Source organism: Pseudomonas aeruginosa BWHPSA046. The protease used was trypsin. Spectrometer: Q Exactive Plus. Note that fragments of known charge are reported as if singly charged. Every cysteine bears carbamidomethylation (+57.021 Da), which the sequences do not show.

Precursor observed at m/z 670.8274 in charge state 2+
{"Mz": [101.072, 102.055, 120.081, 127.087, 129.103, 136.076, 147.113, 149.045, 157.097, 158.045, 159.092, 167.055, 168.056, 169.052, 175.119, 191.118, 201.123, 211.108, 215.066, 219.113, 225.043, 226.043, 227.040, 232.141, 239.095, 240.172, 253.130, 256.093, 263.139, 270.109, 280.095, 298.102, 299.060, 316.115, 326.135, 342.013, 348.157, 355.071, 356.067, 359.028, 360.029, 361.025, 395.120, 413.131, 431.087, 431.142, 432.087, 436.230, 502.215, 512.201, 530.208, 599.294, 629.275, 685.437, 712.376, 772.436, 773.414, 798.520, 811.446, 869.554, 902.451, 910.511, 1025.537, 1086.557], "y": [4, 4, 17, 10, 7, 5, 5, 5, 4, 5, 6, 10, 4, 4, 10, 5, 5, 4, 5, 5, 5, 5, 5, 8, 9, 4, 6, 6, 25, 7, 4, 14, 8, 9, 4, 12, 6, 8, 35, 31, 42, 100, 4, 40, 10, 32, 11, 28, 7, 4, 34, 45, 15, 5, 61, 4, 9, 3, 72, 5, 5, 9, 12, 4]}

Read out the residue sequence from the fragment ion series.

The precursor is at m/z 670.8274, its charge is 2+, and its neutral mass is 1339.640 Da.

Starting from water plus a proton (19.018), the y series reads from the C-terminus:
y1 175.119: +156.101 = R
y2 232.141: +57.022 = G
y4 436.230: +204.089 = possibly F + G
y5 599.294: +163.064 = Y
y6 712.376: +113.082 = L/I
y7 811.446: +99.070 = V
y8 910.511: +99.065 = V
y9 1025.537: +115.026 = D
Remainder from the last y ion to MH+: 315.11 = possibly E + W

b ladder, read from the N-terminal end, beginning with a proton (1.007):
b1 158.045: +157.038 = E with the terminal +27.99
b2 215.066: +57.021 = G
b3 316.115: +101.049 = T
b4 431.142: +115.027 = D
b5 530.208: +99.066 = V
b6 629.275: +99.067 = V

These singly charged ions give only part of the sequence: (fo)-EGTDVVLY[204.089 Da]GR. L stands for leucine or isoleucine, which have the same mass.

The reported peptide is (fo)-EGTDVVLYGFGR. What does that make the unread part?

GF weighs 204.090, for the gap of 204.089.
Peptide mass: 1339.641 Da (calculated).

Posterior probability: 90%
Interpreted peaks:
102.055  immonium E
120.081  immonium F
136.076  immonium Y
158.045  b1+
175.119  y1+
215.066  b2+
232.141  y2+
298.102  b3-H2O+
316.115  b3+
413.131  b4-H2O+
431.142  b4+
436.230  y4+
502.215  a5+
512.201  b5-H2O+
530.208  b5+
599.294  y5+
629.275  b6+
712.376  y6+
811.446  y7+
910.511  y8+
1025.537  y9+